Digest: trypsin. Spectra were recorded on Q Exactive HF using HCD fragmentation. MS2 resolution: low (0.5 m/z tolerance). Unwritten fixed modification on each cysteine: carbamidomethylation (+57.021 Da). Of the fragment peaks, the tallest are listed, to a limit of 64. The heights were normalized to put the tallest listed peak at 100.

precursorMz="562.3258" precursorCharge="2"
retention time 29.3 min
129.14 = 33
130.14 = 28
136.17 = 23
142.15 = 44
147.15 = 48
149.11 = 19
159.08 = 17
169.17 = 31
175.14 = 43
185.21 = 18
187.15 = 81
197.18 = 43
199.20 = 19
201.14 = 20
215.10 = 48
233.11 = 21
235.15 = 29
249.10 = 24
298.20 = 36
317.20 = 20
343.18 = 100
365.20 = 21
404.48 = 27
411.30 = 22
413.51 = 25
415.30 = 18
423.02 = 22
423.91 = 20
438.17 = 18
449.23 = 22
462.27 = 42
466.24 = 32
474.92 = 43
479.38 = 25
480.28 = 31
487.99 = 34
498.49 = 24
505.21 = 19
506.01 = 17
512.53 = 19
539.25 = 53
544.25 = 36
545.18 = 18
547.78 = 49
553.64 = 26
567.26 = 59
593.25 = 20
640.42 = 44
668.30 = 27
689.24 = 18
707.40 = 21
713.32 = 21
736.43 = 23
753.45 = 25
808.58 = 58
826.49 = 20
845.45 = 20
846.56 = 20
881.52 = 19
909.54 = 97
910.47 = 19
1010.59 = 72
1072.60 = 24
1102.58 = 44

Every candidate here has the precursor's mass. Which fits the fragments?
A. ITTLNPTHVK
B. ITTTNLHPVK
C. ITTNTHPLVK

Candidate B: ITTTNLHPVK. For the b and y ions, the match counts are 8 for A, 11 for B and 9 for C.

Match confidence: very strong, 99%
Identified fragments: 129.14 -> y1-H2O; 147.15 -> y1; 187.15 -> a2; 197.18 -> b2-H2O; 215.10 -> b2; 298.20 -> b3-H2O; 343.18 -> y3; 462.27 -> y4-H2O; 480.28 -> y4; 553.64 -> precursor-H2O++; 593.25 -> y5; 707.40 -> y6; 753.45 -> a7; 808.58 -> y7; 909.54 -> y8; 910.47 -> y8 isotope; 1010.59 -> y9